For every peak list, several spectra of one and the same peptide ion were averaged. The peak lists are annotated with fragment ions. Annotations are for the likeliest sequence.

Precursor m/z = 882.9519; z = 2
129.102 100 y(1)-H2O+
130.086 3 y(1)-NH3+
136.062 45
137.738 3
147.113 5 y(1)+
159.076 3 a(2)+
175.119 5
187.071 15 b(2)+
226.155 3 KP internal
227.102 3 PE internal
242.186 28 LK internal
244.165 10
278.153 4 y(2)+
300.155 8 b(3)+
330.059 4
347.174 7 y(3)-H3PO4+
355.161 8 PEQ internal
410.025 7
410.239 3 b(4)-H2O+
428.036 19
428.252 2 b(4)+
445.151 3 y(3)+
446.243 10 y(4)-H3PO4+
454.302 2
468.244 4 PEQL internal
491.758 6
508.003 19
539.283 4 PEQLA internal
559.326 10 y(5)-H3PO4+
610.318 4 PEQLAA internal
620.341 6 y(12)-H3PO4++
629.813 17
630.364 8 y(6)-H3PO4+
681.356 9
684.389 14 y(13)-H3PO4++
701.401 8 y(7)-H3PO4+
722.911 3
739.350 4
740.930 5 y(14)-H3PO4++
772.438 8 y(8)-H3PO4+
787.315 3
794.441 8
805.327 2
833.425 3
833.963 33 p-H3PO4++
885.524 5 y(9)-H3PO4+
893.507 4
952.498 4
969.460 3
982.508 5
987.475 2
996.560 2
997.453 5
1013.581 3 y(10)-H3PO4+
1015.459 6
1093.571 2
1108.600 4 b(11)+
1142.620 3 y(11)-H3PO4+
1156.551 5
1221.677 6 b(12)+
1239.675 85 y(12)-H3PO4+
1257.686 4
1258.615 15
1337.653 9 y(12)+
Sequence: GELKPEQLAAALVS[+79.9663]MK - almost certain
Monoisotopic mass: 1763.8893 Da
Cleavages seen: 8 of 15
Protein match: Bifunctional protein TrpGD (trpGD, P00904)
Location: 228-243
Taxon: Escherichia coli
Order taken from the database: G1-E2, P5-A11

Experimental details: Species of origin: Escherichia coli. Which fragmentation method? HCD.